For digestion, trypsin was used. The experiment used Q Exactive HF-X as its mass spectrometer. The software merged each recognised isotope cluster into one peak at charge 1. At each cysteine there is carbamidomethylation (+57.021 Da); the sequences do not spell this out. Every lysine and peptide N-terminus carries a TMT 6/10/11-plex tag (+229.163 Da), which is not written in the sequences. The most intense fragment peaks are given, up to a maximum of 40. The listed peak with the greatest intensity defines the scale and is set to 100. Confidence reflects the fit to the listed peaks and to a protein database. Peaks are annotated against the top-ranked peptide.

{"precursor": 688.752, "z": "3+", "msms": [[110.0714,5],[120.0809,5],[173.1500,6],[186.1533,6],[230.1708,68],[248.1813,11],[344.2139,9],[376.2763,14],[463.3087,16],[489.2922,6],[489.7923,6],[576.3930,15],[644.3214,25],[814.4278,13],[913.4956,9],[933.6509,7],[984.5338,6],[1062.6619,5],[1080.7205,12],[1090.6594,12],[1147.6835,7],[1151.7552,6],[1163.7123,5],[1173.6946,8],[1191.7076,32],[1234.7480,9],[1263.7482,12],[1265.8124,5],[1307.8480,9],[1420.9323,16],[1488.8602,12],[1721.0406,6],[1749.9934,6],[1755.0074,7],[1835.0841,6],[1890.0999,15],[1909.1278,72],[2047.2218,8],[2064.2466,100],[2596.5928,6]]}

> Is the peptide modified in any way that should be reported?
No modification to report.

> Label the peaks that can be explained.
y(1) +K: 376.2763
y(2) +S: 463.3087
y(3) +I: 576.3930
y(4) +K: 933.6509
y(5) +F: 1080.7205
y(6) +A: 1151.7552
y(8) +GV: 1307.8480
y(9) +L: 1420.9323
y(12) +GQD: 1721.0406
b(1) +N: 344.2139
b(4) +GQD: 644.3214
b(6) +LG: 814.4278
b(7) +V: 913.4956
b(8) +A: 984.5338
b(10) +FK: 1488.8602
precursor: 2064.2466
imm. F: 120.0809
cleaved tag: 230.1708

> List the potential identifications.
NGQDLGVAFKISK [0.99]

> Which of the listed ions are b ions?
b1, b4, b6, b7, b8 and b10.